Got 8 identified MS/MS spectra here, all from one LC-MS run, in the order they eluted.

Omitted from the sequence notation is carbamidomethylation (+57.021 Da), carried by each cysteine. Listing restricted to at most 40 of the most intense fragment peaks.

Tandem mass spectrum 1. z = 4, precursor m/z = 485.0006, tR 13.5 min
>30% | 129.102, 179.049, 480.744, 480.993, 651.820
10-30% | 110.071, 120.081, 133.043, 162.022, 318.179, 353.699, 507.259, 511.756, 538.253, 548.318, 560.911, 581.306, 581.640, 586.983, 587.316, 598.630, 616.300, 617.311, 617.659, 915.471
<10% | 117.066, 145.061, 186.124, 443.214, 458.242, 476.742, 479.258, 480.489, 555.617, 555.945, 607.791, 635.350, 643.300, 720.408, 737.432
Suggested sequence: SGKSFKAGVCPPKKSAQC 0.99
Assignments:
  117.07 a2
  120.08 immonium F
  133.04 immonium C(cam)
  145.06 b2
  179.05 y1
  186.12 internal GK
  318.18 b6++
  353.70 b7++
  458.24 y8++
  479.26 a5
  480.74 precursor-NH3++++
  480.99 precursor-NH3++++ 13C
  507.26 b5
  511.76 b10++
  538.25 y9++
  555.62 y15+++
  586.98 b17+++
  587.32 b17+++ 13C
  607.79 y11-NH3++
  616.30 y11++
  635.35 b6
  643.30 y12-NH3++
  651.82 y12++
  915.47 y8

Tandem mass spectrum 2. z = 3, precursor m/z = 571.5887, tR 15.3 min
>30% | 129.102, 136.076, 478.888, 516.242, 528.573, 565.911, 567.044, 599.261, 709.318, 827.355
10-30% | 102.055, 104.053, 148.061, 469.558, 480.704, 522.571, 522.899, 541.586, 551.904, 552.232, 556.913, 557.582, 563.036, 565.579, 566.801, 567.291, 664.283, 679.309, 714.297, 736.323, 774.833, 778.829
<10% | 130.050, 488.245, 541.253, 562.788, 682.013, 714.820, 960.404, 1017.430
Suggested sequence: RETEYGPCRREME 0.99
Assignments:
  102.06 immonium E
  104.05 immonium M
  130.05 y1-H2O
  136.08 immonium Y
  148.06 y1
  480.70 y7-NH3++
  488.25 a4
  516.24 b4
  565.58 precursor-H2O+++
  565.91 precursor-NH3+++
  599.26 y9++
  679.31 b5
  709.32 b11-NH3++
  736.32 b6
  774.83 b12-NH3++
  778.83 y12++
  960.40 y7-NH3
  1017.43 y8-NH3

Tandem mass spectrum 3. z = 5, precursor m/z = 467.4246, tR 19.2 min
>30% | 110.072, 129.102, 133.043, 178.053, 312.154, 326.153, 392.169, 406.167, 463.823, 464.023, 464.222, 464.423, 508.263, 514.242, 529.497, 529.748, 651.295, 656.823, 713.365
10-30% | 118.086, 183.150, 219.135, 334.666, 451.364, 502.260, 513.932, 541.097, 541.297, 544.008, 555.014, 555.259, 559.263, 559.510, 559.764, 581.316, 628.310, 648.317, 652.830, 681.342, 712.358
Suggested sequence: ARNGDHCPLGPGRCCRLHTV 0.90
Assignments:
  110.07 immonium H
  118.09 y1
  133.04 immonium C(cam)
  219.14 y2
  326.15 b6++
  406.17 b7++
  463.82 precursor-H2O^5
  464.02 precursor-NH3^5
  464.22 y7-H2O++
  508.26 y13+++
  514.24 b5
  628.31 y10++
  651.30 b6
  656.82 y11++
  713.37 y12++

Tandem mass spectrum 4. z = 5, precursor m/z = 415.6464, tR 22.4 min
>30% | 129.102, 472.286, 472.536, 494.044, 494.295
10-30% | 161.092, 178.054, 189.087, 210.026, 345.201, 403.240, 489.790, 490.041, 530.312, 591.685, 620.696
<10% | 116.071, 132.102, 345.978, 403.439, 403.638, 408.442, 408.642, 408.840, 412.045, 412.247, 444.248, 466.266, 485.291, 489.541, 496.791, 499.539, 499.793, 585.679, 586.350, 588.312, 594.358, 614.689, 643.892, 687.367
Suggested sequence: TSSSRAVVVKKIETRDGKL 0.90
Assignments:
  132.10 y1
  161.09 a2
  189.09 b2
  345.20 y6++
  412.05 precursor-H2O^5
  412.25 precursor-H2O^5 13C
  444.25 b9++
  466.27 y8++
  530.31 y9++
  594.36 y10++
  643.89 y11++

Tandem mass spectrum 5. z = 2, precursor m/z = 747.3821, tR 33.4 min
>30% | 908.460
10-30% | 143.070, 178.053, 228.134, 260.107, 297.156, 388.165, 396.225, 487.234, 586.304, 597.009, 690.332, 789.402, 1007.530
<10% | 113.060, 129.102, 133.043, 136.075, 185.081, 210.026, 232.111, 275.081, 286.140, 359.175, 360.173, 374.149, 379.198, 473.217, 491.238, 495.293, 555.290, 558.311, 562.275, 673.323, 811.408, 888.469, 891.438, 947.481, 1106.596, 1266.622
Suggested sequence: LNCVVPGQAHAQVT 0.90
Assignments:
  133.04 immonium C(cam)
  228.13 b2
  232.11 internal CV-CO
  260.11 internal CV
  275.08 internal NC
  359.18 internal CVV
  360.17 a3
  374.15 internal NCV
  388.17 b3
  473.22 internal NCVV
  487.23 b4
  491.24 internal PGQAH
  555.29 y5
  558.31 a5
  562.28 internal PGQAHA
  586.30 b5
  811.41 y8
  891.44 y9-NH3
  908.46 y9
  1007.53 y10
  1106.60 y11
  1266.62 y12

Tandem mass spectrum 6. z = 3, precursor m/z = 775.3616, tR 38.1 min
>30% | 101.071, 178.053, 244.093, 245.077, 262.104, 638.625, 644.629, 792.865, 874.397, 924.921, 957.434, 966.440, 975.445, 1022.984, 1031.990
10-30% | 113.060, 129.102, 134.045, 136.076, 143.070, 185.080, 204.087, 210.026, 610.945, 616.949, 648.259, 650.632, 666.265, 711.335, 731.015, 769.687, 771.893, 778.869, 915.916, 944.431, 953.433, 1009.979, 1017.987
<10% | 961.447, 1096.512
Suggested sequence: [-17.0265]-QKQGPGPSRDYSHYYTTIQD 0.90
Assignments:
  101.07 immonium Q
  134.05 y1
  136.08 immonium Y
  244.09 y2-H2O
  245.08 y2-NH3
  262.10 y2
  711.34 b13++
  769.69 precursor-NH3+++
  792.87 b14++
  874.40 b15++
  915.92 b16-H2O++
  924.92 b16++
  966.44 b17-H2O++
  975.45 b17++
  1022.98 b18-H2O++
  1031.99 b18++

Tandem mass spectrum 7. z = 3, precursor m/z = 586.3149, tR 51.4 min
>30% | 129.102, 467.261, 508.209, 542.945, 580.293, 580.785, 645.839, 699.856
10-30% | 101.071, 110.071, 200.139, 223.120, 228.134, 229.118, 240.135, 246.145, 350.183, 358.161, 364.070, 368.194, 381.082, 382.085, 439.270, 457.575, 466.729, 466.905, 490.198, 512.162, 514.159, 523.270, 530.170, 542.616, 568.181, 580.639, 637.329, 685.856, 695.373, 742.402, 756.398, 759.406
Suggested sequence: [-17.0265]-QKQVPAHARDFHINL 0.90
Assignments:
  101.07 immonium Q
  110.07 immonium H
  228.13 y2-H2O
  229.12 y2-NH3
  240.14 b2
  246.15 y2
  350.18 b3-H2O
  368.19 b3
  439.27 a4
  467.26 b4
  580.64 precursor-NH3+++
  637.33 y11-NH3++
  645.84 y11++
  695.37 y12++
  699.86 b12++
  756.40 b13++
  759.41 y13++

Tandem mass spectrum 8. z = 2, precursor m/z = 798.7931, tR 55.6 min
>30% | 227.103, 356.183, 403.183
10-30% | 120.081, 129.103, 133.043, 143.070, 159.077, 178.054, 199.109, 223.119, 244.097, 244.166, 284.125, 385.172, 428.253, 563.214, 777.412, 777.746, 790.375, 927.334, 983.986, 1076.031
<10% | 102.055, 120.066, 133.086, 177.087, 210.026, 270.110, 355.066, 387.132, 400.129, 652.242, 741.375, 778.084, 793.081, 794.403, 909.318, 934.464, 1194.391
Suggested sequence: SSSCTFGCFCPEGT 0.90
Assignments:
  102.06 y1-H2O
  120.07 y1
  120.08 immonium F
  133.04 immonium C(cam)
  159.08 y2-H2O
  177.09 y2
  284.13 internal PEG
  385.17 y4-H2O
  387.13 internal CPE
  403.18 y4
  563.21 y5
  652.24 b6-H2O
  909.32 y8-H2O
  927.33 y8

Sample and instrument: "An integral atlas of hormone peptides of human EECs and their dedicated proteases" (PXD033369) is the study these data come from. This sample is of Homo sapiens origin. Recorded for this sample: genotype: wild type. Protease: none. The experiment used Orbitrap Exploris 480 as its mass spectrometer.